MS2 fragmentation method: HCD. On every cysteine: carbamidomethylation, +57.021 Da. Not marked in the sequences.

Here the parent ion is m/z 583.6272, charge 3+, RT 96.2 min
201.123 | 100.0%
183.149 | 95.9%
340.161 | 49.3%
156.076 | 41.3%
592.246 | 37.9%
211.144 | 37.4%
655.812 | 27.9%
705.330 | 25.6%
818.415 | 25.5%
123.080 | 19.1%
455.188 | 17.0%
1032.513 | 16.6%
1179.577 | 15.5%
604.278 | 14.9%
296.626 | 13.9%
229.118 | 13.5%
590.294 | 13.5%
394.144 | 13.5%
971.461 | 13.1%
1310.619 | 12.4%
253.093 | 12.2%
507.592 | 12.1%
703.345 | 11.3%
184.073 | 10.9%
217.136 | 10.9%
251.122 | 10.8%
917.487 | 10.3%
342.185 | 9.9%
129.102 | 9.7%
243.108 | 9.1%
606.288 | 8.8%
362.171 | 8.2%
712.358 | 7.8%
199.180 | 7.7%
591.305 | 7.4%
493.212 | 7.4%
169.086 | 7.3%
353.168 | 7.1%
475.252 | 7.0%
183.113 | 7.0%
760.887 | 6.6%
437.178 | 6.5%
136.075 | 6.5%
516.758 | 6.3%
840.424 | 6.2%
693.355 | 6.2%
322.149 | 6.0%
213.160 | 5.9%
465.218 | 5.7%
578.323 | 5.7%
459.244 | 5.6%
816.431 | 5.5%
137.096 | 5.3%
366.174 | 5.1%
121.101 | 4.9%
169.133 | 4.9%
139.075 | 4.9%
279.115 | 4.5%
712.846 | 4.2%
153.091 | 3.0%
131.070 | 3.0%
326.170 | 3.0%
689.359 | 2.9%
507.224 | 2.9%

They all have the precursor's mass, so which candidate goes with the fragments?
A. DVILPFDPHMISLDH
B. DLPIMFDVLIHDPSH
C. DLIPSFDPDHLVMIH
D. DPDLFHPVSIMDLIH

Candidate B. Totals of matched b and y ions: 2 for A, 21 for B, 5 for C and 1 for D.

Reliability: 99%
Identified fragments: y1 (156.076); int. LP-CO (183.149); a2 (201.123); int. LP (211.144); int. VL (213.160); b2 (229.118); y2 (243.108); int. MF-CO (251.122); int. HD (253.093); int. MF (279.115); y5^2+ (296.626); y3-H2O (322.149); b3 (326.170); y3 (340.161); int. PIM (342.185); y6^2+ (353.168); int. FDV (362.171); int. IHD (366.174); int. MFD (394.144); y4-H2O (437.178); y4 (455.188); y8^2+ (459.244); int. FDVL (475.252); int. MFDV (493.212); int. IMFD (507.224); y13^3+ (507.592); y9^2+ (516.758); y10^2+ (590.294); y5 (592.246); int. PIMFD (604.278); y11^2+ (655.812); y12-H2O^2+ (703.345); y6 (705.330); y12^2+ (712.358); y13^2+ (760.887); y7 (818.415); y8 (917.487); y9 (1032.513); y10 (1179.577); y11 (1310.619)